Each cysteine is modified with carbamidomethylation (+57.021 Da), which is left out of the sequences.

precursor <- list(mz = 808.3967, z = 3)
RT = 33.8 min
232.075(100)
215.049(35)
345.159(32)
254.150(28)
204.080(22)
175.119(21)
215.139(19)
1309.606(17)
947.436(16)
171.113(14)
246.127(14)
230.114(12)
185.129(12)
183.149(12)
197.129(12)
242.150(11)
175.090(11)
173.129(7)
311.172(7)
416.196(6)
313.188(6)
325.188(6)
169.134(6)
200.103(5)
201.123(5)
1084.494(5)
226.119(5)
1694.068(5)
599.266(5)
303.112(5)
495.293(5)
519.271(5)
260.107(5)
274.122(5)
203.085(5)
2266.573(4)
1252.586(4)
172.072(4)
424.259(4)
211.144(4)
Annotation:
b2 232.075
b3 345.159
a2 204.080
y1 175.119
y13 1309.606
y9 947.436
internal-GI 171.113
internal-CI-CO 246.127
internal-IA 185.129
internal-AGI 242.150
internal-SL-CO 173.129
b4 416.196
internal-IAAG 313.188
internal-AAG 200.103
internal-SL 201.123
y10 1084.494
internal-GPA 226.119
y4 519.271
internal-CI 274.122
y12 1252.586
Sequence: ACIAAGIASLWGPAHGGANEACLR, 0.90
Formula: C103H163N33O31S2
Calculated mass: 2422.1634 Da
Explained intensity: 62%
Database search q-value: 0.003
Precursor neutral mass: 2422.168 Da
Cleavage: one end was not made by the enzyme
Order not fixed by the main ion series: A1-C2, A5-W11, P13-A14, G16-E20, A21-L23

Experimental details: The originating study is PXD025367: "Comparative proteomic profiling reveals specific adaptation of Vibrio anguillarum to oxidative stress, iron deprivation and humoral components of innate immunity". The material is from Vibrio anguillarum. The peptides come from proteins digested with trypsin. Instrument and fragmentation method: Q Exactive, HCD.